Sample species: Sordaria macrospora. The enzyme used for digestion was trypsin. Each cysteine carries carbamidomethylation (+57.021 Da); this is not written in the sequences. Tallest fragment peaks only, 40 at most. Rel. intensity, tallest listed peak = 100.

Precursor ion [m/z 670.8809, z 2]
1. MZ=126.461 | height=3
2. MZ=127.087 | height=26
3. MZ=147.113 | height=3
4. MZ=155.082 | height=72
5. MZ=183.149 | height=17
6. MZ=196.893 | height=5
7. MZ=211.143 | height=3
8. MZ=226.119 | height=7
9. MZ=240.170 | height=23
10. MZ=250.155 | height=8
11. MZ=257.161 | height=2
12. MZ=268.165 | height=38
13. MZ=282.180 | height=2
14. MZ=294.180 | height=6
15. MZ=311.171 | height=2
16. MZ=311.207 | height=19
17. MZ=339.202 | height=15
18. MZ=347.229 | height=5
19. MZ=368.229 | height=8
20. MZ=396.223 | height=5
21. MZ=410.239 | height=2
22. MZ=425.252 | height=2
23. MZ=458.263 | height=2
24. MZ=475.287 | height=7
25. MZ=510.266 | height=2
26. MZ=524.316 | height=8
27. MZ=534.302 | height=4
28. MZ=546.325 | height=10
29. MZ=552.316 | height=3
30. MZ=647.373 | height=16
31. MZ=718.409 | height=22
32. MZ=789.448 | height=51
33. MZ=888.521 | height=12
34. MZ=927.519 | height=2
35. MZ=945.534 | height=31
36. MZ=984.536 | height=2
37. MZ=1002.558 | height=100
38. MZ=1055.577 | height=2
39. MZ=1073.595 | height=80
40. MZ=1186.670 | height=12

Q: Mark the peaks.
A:
mz,ion
147.113,y1
347.229,y3
475.287,y4
546.325,y5
647.373,y6
718.409,y7
789.448,y8
888.521,y9
945.534,y10
1002.558,y11
1073.595,y12
1186.670,y13
155.082,b2
268.165,b3
339.202,b4
396.223,b5
552.316,b7
458.263,y4-NH3
927.519,y10-H2O
1055.577,y12-H2O
250.155,b3-H2O
534.302,b7-H2O
127.087,a2
240.170,a3
311.207,a4
368.229,a5
524.316,a7
183.149,int PI-CO
211.143,int PI
282.180,int PIA

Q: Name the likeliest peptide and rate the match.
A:
- GPIAGGVAATAQSLK - 99%

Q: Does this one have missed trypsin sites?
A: Count: 0.

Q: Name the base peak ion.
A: It is y11 at m/z 1002.558: the last 11 residues (GGVAATAQSLK), charge 1+.

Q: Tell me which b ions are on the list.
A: b2, b3, b4, b5 and b7.